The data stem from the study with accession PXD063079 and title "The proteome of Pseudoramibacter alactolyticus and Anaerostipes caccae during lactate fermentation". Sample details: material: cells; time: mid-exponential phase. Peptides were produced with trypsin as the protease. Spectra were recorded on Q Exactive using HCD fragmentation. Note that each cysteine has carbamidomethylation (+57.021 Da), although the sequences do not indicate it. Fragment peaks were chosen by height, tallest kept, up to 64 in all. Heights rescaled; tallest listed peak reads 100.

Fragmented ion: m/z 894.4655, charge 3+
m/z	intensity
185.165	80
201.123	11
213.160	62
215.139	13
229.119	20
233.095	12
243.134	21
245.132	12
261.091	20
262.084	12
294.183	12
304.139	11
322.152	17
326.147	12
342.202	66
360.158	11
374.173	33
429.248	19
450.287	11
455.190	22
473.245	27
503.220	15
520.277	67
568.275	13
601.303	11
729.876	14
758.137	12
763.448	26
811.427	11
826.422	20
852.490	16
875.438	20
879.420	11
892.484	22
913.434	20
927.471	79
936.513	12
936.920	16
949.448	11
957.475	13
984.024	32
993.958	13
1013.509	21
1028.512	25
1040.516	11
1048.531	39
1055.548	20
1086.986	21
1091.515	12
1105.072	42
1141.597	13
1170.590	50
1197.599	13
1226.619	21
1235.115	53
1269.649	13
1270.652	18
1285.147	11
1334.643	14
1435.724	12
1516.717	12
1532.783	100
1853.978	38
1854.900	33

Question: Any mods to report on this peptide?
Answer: Nope.

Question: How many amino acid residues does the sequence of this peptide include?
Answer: The peptide is 23 residues long.

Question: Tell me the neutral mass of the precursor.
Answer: 2680.375 Da, where the mass equals 3 times (m/z − 1.00728).

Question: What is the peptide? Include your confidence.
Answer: IVEMIEIPSHPFFLATQAHPEFK
Probability: 99%

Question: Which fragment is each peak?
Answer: 185.165 is a2, 201.123 is int(VE-CO), 213.160 is b2, 215.139 is int(IE-CO), 229.119 is int(VE), 233.095 is int(EM-CO), 243.134 is int(IE), 245.132 is int(MI), 261.091 is int(EM), 294.183 is y2, 304.139 is int(PSH-H2O), 322.152 is int(PSH), 342.202 is b3, 360.158 is int(VEM), 374.173 is int(EMI), 473.245 is b4, 503.220 is int(EMIE), 520.277 is y4, 826.422 is y14-H2O^2+, 927.471 is y16^2+, 957.475 is y8, 984.024 is y17^2+, 1028.512 is y9, 1048.531 is y18^2+, 1105.072 is y19^2+, 1141.597 is y10, 1170.590 is y20^2+, 1226.619 is y21-NH3^2+, 1235.115 is y21^2+, 1270.652 is y11-H2O, 1435.724 is y12, 1532.783 is y13

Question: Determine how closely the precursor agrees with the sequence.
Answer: The m/z calculates to 894.4647, so the error is +0.9 ppm.

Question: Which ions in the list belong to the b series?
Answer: b2, b3 and b4.

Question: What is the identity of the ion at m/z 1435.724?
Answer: Assignment for m/z 1435.724: y12, i.e. the last 12 residues (FFLATQAHPEFK), charge 1+.

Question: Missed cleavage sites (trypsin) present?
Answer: There are none.